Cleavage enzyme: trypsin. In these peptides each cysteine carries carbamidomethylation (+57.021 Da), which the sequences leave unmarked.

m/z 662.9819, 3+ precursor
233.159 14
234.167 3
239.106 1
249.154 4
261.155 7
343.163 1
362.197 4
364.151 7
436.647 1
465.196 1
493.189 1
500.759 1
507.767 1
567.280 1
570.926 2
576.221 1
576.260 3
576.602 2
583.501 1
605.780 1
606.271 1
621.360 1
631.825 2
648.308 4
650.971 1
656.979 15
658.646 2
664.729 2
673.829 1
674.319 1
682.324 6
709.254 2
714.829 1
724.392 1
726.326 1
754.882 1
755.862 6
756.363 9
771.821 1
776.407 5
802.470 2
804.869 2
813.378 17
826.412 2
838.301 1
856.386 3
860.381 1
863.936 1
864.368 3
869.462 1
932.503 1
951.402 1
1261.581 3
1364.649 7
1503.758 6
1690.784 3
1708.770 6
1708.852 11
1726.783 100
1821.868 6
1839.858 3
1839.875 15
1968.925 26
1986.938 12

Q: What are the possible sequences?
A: FLTDFTEDELKNCINK, probability 99%

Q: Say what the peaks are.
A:
648.308	y5
776.407	y6
567.280	y9^2+
682.324	y11^2+
755.862	y12^2+
813.378	y13^2+
1839.875	y15
261.155	b2
1726.783	b14
500.759	y8-H2O^2+
673.829	y11-NH3^2+
804.869	y13-NH3^2+
1821.868	y15-H2O
951.402	b8-H2O
1708.770	b14-H2O
233.159	a2
656.979	precursor-H2O^3+
1986.938	precursor
364.151	TDF internal
465.196	TDFT internal
493.189	DFTE internal
756.363	y12^2+ iso1